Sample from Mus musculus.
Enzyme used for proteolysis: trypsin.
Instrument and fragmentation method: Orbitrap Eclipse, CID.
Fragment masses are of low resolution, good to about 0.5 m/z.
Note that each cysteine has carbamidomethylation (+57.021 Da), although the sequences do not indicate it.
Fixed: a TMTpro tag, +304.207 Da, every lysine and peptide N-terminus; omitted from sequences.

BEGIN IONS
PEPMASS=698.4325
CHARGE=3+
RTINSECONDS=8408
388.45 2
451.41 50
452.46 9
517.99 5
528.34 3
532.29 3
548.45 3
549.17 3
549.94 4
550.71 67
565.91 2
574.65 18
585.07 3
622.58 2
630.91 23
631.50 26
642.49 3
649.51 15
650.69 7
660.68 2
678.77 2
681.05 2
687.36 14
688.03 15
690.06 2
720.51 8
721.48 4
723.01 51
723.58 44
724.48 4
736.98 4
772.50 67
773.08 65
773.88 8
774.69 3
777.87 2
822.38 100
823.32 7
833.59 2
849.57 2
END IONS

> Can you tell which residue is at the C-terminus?
That is lysine (K).

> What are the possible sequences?
TSGNLEQLLLAVVK 0.99

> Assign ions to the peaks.
451.41	y1
452.46	y1 iso1
517.99	b7(2+)
574.65	b8(2+)
630.91	b9(2+)
649.51	y3
650.69	y3 iso1
687.36	b10(2+)
720.51	y4
721.48	y4 iso1
723.01	b11(2+)
772.50	y11(2+) or b12(2+)
822.38	b13(2+)
833.59	y5

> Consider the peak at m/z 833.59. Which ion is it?
Assignment for m/z 833.59: y5, i.e. the last 5 residues (LAVVK), charge 1+.

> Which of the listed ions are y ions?
y1, y3, y4 and y5.

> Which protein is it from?
Annexin A5 (Anxa5, P48036), residues 227 to 240.

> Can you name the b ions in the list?
b7, b8, b9, b10, b11 and b13.